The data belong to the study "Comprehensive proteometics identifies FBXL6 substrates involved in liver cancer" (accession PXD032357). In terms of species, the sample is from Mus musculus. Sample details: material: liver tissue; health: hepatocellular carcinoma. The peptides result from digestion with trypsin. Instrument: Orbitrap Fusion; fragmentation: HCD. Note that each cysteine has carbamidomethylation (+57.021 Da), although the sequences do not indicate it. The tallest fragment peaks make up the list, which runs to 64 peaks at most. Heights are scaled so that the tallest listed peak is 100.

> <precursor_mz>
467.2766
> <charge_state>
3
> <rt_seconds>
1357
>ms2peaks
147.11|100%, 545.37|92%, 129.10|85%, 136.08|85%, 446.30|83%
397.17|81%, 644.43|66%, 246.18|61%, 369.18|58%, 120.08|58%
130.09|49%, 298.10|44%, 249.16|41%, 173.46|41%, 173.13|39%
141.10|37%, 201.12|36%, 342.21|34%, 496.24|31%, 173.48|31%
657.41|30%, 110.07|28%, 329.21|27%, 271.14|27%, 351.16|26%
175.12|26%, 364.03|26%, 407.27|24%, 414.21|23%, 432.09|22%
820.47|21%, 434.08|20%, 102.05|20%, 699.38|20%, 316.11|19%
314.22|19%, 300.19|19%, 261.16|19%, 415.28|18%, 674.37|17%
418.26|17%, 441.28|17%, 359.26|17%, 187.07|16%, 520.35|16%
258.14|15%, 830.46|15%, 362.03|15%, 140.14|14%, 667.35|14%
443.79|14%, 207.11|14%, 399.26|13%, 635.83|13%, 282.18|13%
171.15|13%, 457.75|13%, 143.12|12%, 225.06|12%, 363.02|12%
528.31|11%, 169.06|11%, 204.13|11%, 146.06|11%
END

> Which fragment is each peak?
147.11 -> y1, 246.18 -> y2, 359.26 -> y3, 446.30 -> y4, 545.37 -> y5, 644.43 -> y6, 443.79 -> y7 2+, 187.07 -> b2, 316.11 -> b3, 129.10 -> y1-H2O, 130.09 -> y1-NH3, 169.06 -> b2-H2O, 298.10 -> b3-H2O, 397.17 -> b4-H2O, 496.24 -> b5-H2O, 102.05 -> a1, 282.18 -> internal VSI-H2O, 300.19 -> internal VSI, 399.26 -> internal VVSI, 441.28 -> internal VVK(+114.04)

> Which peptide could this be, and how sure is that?
1) EGEVVK(+114.04)VVSIVK (prob. 0.99)

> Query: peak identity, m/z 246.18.
For m/z 246.18, the assignment is y2: the last 2 residues (VK), charge 1+.

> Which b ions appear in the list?
b2 and b3.

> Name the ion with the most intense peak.
The identity of the m/z 147.11 peak is y1: the last residue (K), charge 1+.